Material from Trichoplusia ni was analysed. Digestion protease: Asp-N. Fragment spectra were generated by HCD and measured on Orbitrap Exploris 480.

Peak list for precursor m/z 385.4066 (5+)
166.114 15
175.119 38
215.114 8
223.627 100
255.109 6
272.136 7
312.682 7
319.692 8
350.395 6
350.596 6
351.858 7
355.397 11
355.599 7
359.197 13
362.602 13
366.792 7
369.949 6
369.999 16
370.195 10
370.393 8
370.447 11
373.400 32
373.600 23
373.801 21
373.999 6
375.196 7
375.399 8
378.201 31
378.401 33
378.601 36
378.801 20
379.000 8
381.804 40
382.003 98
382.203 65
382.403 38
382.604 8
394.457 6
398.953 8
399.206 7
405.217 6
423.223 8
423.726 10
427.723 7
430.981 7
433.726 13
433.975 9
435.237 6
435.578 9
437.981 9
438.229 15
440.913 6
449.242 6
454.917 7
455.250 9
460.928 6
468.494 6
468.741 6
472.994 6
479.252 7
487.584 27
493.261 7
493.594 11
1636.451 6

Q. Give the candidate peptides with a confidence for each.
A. DRPIREERGPRDDRR - 0.99

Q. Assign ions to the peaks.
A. y2++ = 166.114, y1 = 175.119, y3-NH3++ = 215.114, y3++ = 223.627, b2-NH3 = 255.109, b2 = 272.136, b5++ = 319.692, y5++ = 359.197, parent-H2O^5 = 381.804, parent-NH3^5 = 382.003, parent-NH3^5 iso1 = 382.203, parent-NH3^5 iso2 = 382.403, parent-NH3^5 iso3 = 382.604, y6-NH3++ = 399.206, b11+++ = 454.917, b11+++ iso1 = 455.250, b12+++ = 493.261, b12+++ iso1 = 493.594